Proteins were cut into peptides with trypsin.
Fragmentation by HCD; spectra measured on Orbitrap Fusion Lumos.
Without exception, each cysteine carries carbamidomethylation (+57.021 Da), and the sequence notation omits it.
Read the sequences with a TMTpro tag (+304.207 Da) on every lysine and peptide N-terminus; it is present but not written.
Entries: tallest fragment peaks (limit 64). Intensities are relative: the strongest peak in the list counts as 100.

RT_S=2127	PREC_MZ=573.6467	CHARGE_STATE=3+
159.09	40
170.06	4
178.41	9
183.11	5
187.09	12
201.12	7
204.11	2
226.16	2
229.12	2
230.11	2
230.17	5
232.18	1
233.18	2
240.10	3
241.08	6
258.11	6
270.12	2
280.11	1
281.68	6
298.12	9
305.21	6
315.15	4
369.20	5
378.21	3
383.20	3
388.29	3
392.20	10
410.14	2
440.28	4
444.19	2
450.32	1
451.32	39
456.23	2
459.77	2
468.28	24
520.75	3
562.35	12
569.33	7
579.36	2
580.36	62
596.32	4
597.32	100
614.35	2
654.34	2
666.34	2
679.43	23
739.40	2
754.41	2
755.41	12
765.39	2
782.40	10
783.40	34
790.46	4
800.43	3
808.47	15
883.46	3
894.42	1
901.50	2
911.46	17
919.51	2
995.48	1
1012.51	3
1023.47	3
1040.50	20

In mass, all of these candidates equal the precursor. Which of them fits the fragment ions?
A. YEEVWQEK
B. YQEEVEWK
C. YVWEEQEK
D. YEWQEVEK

D, sequence YEWQEVEK.

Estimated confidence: very high, 99%
Identified fragments:
imm. W	159.09
EV-CO internal	201.12
y1++	226.16
EV internal	229.12
QE-CO internal	230.11
QE-H2O internal	240.10
QE internal	258.11
y2-H2O++	281.68
tag ion	305.21
WQ internal	315.15
a1+	440.28
EWQ internal	444.19
y1+	451.32
y5-H2O++	459.77
b1+	468.28
y2-H2O+	562.35
a2+	569.33
y2+	580.36
b2+	597.32
y3+	679.43
a3+	755.41
b3-H2O+	765.39
b3+	783.40
y4-H2O+	790.46
y4+	808.47
a4+	883.46
b4+	911.46
y5-NH3+	919.51
a5+	1012.51
b5-NH3+	1023.47
b5+	1040.50